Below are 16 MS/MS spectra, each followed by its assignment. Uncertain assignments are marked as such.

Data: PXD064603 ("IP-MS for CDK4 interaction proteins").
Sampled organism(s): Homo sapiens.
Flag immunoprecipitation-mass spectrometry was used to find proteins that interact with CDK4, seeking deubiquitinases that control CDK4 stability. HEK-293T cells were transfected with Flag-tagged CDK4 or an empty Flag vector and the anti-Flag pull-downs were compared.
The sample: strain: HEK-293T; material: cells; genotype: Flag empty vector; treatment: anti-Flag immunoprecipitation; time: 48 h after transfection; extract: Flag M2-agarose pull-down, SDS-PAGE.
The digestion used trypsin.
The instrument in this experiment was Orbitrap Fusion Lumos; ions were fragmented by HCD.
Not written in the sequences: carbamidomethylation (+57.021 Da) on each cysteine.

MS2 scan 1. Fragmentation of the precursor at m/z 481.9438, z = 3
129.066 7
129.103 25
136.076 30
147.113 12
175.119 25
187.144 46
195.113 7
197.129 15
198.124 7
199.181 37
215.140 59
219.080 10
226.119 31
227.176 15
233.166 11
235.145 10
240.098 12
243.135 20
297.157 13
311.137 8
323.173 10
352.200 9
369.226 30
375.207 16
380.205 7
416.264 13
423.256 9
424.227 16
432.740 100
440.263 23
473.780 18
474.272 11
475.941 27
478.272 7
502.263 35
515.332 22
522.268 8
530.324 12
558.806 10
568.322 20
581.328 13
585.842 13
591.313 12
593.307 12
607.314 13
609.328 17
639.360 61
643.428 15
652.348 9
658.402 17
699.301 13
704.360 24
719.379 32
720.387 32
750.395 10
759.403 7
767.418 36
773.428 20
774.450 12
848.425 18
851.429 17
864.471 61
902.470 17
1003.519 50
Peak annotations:
y1 +R: 175.119
y3 +IQ: 416.264
y4 +V: 515.332
y5 +K: 643.428
y7++ +AM: 423.256
y8++ +T: 473.780
y9++ +L: 530.324
y10-NH3++: 585.842
b2-NH3: 240.098
b6-H2O: 652.348
precursor-H2O+++: 475.941
Sequence: QQQLTAMKVIQR, probability 45%; else QQQLTAMKVLQR, probability 45%
Leucine and isoleucine cannot be told apart here.

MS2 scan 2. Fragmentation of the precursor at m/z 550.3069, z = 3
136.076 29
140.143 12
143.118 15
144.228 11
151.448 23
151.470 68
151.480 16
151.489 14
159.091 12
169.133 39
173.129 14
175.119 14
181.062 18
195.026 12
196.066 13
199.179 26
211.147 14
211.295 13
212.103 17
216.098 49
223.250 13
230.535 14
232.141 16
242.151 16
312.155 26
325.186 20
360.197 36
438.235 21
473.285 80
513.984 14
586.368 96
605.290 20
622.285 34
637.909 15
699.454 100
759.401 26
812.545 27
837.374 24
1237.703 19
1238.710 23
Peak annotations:
y1 +R: 175.119
y2 +G: 232.141
y3 +Q: 360.197
y4 +L: 473.285
y5 +I: 586.368
y6 +L: 699.454
y7 +I: 812.545
y10 +DYF: 1237.703
b2 +SQ: 216.098
b7: 837.374
LQ internal: 242.151
PVD internal: 312.155
QPV internal: 325.186
PVDYF internal: 622.285
Imm-Y: 136.076
y10 isotope: 1238.710
Sequence: SQPVDYFILILQGR, probability 99%
Chemical formula: C77H121N19O21; Backbone bonds with an ion: 9 of 13; Order taken from the database: S1-Q2, P3-V4, D5-F7

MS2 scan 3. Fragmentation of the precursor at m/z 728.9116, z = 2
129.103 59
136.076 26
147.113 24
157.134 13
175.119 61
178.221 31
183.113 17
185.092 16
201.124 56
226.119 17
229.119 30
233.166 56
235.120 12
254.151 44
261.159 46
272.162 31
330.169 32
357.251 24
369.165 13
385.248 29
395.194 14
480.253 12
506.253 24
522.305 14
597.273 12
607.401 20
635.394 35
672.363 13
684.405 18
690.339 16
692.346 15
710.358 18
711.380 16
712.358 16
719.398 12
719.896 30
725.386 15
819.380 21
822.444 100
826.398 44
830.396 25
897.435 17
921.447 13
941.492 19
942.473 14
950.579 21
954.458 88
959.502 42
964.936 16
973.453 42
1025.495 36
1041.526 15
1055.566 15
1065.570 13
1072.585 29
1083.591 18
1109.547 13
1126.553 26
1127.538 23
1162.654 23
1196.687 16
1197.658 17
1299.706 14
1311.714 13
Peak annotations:
y1 +K: 147.113
y2 +N: 261.159
y6: 725.386
y7 +P: 822.444
y8 +H: 959.502
y8++: 480.253
y9 +L: 1072.585
y12++ +SAI: 672.363
b2 +IS: 201.124
b3 +A: 272.162
b4 +I: 385.248
b6 +LH: 635.394
b10: 1083.591
b11 +L: 1196.687
y1-H2O: 129.103
y8-H2O: 941.492
y8-NH3: 942.473
y9-NH3: 1055.566
b2-H2O: 183.113
b3-H2O: 254.151
b10-H2O: 1065.570
a4: 357.251
a6: 607.401
precursor-H2O++: 719.896
Imm-Y: 136.076
Sequence: ISAILHPSTYLNK, probability 99%
Chemical formula: C67H109N17O19; Backbone bonds with an ion: 10 of 12; Order taken from the database: S8-Y10

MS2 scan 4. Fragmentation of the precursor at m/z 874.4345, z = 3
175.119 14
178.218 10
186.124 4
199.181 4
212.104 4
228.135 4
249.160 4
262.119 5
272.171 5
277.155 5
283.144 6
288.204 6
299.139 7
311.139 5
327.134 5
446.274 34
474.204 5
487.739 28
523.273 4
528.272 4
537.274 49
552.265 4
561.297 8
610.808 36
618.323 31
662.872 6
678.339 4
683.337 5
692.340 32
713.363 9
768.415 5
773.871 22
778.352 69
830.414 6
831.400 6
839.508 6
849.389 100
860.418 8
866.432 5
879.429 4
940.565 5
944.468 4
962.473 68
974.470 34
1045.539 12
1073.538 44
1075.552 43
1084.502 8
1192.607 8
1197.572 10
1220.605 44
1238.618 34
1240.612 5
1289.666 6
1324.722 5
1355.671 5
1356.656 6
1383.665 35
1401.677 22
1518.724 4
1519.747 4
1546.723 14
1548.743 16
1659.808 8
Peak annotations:
y1 +R: 175.119
y2 +L: 288.204
y4 +GT: 446.274
y5 +D: 561.297
y6 +G: 618.323
y7 +C: 778.352
y8 +A: 849.389
y9 +L: 962.473
y10 +L: 1075.552
y11 +Y: 1238.618
y12 +Y: 1401.677
y13 +F: 1548.743
b7: 713.363
b8 +F: 860.418
b9 +N: 974.470
b9++: 487.739
b10 +V: 1073.538
b10++: 537.274
b11 +F: 1220.605
b11++: 610.808
b12 +Y: 1383.665
b12++: 692.340
b13 +Y: 1546.723
b13++: 773.871
b14 +L: 1659.808
b14++: 830.414
y3-H2O++: 186.124
y9-H2O: 944.468
b10-H2O++: 528.272
b12-H2O++: 683.337
a10: 1045.539
a11: 1192.607
a12: 1355.671
YL-CO internal: 249.160
FN internal: 262.119
YL internal: 277.155
FY-CO internal: 283.144
YY-CO internal: 299.139
FY internal: 311.139
YY internal: 327.134
FYY internal: 474.204
Sequence: RPASEATFNVFYYLLACGDGTLR, probability 99%
Chemical formula: C118H177N31O35S; Backbone bonds with an ion: 15 of 22; Order taken from the database: R1-T7, G20-T21

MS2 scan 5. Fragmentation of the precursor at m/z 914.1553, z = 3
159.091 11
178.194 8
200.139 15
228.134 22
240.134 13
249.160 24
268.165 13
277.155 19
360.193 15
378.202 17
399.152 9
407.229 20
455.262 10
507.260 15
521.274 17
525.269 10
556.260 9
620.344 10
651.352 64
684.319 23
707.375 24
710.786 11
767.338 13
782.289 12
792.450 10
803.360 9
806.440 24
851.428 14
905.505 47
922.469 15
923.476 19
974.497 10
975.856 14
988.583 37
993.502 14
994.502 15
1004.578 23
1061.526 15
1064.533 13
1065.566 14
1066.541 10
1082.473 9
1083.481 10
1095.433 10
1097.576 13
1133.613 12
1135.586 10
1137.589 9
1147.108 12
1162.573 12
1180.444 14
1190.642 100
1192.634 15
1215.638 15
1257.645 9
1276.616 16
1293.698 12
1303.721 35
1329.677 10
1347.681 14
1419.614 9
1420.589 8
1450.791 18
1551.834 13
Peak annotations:
y7: 792.450
y9 +PV: 988.583
y21++: 1192.634
b2 +NL: 228.134
b20++: 1133.613
a2: 200.139
Sequence: NLESLYFSNNKLESLPVAVFSLQK, probability 30%; else none of these, probability 70%

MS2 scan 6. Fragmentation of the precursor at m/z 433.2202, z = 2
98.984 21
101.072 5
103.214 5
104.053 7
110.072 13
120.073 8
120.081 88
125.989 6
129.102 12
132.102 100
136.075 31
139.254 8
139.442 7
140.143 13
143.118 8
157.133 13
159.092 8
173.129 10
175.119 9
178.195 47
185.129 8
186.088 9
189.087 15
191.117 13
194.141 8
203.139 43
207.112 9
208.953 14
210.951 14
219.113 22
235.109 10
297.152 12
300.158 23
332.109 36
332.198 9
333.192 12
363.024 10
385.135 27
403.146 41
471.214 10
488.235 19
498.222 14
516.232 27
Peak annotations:
y1 +L: 132.102
y2 +A: 203.139
b3 +SED: 332.109
b4 +A: 403.146
b5 +L: 516.232
y2-H2O: 185.129
y3-H2O: 332.198
b4-H2O: 385.135
b5-H2O: 498.222
a2: 189.087
a5: 488.235
FA-CO internal: 191.117
FA internal: 219.113
DAL internal: 300.158
Imm-F: 120.081
Sequence: SEDALFAL, probability 85%; else none of these, probability 15%
Chemical formula: C39H60N8O14; Backbone bonds with an ion: 5 of 7; Order taken from the database: S1-D3

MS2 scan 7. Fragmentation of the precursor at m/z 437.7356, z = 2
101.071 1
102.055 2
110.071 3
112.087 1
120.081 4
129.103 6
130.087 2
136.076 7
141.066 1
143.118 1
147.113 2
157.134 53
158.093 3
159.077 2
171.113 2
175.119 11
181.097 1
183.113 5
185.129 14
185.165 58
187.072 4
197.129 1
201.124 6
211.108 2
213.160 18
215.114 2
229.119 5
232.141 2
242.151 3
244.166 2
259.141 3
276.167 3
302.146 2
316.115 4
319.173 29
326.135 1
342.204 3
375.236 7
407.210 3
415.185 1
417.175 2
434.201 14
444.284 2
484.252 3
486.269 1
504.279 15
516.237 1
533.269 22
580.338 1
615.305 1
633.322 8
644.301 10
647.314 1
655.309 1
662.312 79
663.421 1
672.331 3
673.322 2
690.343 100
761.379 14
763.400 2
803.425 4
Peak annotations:
y1 +R: 175.119
y2 +T: 276.167
y3 +V: 375.236
y4 +E: 504.279
y5 +E: 633.322
y6 +G: 690.343
y7 +L: 803.425
b2 +AL: 185.129
b3 +G: 242.151
y1-NH3: 158.093
y2-NH3: 259.141
y4-H2O: 486.269
y6-H2O: 672.331
y6-NH3: 673.322
a2: 157.134
LG-CO internal: 143.118
GE-CO internal: 159.077
LG internal: 171.113
VT-H2O internal: 183.113
GE internal: 187.072
VT internal: 201.124
EV-H2O internal: 211.108
EV internal: 229.119
GEE internal: 316.115
GEEV internal: 415.185
Imm-E: 102.055
Imm-R-NH3: 112.087
Sequence: ALGEEVTR, probability 99%
Chemical formula: C36H63N11O14; Backbone bonds with an ion: 7 of 7; Order taken from the database: none
Looks chimeric with: LVEVDSGR [z=2] - b2 213.160, y2 232.141, y3 319.173, b3 342.204, y4 434.201, y5 533.269, y6 662.312, y7 761.379

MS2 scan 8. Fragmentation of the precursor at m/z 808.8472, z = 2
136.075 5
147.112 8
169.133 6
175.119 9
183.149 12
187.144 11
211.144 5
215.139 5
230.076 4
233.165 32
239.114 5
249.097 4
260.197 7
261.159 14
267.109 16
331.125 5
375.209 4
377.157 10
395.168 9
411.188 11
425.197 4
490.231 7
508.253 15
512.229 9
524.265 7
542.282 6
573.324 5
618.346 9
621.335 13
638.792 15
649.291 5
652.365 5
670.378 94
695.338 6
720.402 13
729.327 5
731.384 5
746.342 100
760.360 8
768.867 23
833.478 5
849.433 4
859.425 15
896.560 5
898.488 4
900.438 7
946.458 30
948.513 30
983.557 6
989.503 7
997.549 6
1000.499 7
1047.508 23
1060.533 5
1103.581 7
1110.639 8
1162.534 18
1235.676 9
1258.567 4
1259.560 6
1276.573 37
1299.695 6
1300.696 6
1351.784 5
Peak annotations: none made
Sequence: no confident match

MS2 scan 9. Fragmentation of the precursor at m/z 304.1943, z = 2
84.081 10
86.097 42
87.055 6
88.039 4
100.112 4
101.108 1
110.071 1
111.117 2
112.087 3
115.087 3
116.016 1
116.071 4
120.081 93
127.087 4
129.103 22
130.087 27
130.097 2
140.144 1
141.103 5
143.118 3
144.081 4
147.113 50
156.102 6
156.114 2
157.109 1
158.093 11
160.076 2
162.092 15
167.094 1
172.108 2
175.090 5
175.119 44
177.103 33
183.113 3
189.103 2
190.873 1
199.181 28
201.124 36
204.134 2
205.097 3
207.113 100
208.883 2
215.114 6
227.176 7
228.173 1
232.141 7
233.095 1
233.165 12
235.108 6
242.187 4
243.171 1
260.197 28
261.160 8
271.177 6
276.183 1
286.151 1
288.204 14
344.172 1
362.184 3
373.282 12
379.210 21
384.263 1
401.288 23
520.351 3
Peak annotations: none made
Sequence: no confident match

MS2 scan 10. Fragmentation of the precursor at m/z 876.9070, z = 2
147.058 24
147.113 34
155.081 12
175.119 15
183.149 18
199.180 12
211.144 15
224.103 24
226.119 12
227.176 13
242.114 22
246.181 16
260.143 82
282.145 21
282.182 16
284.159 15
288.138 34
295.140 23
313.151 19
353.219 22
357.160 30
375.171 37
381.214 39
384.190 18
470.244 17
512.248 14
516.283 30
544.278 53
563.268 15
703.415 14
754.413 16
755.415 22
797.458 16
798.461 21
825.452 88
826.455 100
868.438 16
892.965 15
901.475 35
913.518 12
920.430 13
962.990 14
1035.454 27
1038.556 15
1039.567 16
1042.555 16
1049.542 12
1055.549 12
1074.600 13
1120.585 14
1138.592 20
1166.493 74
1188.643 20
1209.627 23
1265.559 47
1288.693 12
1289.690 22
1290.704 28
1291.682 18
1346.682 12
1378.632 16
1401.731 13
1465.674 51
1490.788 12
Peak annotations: none made
Sequence: no confident match

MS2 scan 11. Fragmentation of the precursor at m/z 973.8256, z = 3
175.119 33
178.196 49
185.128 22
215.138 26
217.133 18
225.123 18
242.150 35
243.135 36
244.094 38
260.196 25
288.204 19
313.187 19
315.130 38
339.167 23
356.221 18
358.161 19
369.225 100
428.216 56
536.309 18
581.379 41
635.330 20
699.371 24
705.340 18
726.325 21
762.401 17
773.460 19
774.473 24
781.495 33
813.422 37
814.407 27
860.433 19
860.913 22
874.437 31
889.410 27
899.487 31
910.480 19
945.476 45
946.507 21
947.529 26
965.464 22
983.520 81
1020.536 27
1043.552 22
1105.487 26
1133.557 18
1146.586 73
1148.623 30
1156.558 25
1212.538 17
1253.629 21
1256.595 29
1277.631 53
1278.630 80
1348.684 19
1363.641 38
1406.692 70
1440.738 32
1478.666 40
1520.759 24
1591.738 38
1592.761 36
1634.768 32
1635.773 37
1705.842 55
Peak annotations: none made
Sequence: none found

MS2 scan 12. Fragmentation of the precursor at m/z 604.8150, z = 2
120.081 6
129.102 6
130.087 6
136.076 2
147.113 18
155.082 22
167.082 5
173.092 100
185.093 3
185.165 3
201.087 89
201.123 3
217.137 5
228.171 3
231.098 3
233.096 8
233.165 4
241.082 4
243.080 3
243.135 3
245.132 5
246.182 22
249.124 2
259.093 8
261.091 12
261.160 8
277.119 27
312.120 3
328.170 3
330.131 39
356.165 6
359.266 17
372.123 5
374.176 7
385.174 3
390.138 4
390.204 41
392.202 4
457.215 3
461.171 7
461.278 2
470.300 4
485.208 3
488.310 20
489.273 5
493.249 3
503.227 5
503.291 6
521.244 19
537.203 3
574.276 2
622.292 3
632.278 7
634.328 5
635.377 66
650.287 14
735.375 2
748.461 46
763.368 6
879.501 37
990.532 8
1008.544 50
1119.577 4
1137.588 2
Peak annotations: none made
Sequence: unknown

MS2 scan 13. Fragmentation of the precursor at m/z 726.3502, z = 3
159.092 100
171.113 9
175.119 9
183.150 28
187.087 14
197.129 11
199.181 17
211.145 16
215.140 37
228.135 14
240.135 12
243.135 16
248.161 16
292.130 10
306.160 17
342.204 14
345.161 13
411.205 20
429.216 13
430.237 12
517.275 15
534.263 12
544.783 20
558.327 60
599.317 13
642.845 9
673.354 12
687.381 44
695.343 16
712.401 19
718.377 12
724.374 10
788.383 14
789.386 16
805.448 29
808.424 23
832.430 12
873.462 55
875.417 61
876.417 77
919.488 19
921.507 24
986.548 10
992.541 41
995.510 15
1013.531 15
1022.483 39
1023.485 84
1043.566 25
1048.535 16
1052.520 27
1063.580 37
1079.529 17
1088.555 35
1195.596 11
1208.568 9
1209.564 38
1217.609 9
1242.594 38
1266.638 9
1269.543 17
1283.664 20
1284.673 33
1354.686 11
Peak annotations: none made
Sequence: no confident match

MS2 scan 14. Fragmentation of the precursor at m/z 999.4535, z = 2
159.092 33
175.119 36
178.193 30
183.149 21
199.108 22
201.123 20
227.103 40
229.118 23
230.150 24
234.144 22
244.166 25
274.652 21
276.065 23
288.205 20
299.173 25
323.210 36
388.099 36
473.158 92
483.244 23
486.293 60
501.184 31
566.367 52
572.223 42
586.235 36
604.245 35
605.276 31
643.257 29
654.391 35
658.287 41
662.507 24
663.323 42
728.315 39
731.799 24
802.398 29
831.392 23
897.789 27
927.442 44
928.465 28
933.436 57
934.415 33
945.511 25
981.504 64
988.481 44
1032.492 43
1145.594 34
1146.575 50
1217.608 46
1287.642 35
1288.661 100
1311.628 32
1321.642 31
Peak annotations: none made
Sequence: not identified

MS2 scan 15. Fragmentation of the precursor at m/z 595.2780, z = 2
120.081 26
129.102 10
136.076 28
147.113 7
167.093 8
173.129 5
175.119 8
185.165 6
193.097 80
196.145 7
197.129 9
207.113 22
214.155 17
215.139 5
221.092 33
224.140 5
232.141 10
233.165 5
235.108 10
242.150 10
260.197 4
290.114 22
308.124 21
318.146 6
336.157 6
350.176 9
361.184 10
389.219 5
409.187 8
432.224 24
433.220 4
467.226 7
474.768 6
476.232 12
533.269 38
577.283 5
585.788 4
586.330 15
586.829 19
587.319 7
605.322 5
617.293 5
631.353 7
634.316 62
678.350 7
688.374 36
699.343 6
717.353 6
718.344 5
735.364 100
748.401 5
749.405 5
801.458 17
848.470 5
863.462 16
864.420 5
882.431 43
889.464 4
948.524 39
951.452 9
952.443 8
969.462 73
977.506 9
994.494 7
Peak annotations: none made
Sequence: no reliable match

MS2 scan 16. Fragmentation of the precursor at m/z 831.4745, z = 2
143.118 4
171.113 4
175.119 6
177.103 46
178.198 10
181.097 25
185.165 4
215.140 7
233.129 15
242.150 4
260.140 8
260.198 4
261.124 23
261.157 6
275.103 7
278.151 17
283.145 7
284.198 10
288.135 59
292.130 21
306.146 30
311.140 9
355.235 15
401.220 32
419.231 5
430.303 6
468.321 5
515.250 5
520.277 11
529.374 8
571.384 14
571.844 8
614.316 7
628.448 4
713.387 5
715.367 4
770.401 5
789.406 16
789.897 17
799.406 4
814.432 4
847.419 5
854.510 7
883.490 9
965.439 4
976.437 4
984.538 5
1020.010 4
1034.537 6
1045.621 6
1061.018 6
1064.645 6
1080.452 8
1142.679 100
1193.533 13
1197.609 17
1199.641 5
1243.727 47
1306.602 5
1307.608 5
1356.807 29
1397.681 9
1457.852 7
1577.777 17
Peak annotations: none made
Sequence: no reliable match